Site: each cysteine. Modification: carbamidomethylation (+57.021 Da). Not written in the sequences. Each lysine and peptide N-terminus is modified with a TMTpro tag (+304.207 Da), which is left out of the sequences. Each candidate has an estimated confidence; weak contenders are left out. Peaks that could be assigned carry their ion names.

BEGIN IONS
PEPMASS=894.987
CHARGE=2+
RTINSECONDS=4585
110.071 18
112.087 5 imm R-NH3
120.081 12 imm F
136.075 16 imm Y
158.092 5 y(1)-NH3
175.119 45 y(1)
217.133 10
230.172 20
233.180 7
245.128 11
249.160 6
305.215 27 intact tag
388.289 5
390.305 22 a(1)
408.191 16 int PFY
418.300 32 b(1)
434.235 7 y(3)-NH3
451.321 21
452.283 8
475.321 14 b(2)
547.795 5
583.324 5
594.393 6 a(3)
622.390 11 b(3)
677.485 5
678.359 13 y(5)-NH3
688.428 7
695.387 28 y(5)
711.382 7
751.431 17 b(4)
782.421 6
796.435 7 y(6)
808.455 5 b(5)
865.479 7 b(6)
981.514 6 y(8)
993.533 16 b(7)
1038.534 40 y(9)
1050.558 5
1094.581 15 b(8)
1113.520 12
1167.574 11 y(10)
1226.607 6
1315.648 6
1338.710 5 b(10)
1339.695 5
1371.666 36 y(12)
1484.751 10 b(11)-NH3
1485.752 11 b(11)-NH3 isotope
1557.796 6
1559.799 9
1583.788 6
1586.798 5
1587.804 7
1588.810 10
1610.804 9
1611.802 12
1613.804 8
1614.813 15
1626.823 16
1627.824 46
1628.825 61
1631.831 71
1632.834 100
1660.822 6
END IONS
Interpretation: LGFEGGQTPFYIR
Estimated confidence: 0.99
Modified residues: only the fixed ones
Calculated mass: 1787.9531 Da
Intensity explained: 44%
Cleavages seen: 10 of 12
Protein's organism: Homo sapiens
Observed mass: 1787.959 Da
Order not fixed by the main ion series: P9-F10, Y11-I12

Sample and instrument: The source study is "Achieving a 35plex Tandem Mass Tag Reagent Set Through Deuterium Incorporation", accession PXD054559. Taxonomy: Homo sapiens. The sample: material: cells. enzyme=trypsin. Fragmentation used: HCD.